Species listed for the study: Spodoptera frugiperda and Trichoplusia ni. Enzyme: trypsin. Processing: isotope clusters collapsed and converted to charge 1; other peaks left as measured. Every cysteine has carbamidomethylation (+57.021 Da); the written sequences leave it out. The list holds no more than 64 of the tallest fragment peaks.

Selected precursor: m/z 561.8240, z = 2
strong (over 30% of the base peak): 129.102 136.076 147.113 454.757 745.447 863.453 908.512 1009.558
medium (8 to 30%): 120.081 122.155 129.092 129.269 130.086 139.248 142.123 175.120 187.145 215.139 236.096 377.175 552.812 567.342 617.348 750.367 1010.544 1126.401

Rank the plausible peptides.
LTYKEDLIK (prob. 99%)

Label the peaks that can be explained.
147.113: y1, 617.348: y5, 745.447: y6, 908.512: y7, 454.757: y7++, 1009.558: y8, 215.139: b2, 750.367: b6, 863.453: b7, 129.102: y1-H2O, 130.086: y1-NH3, 187.145: a2, 136.076: imm. Y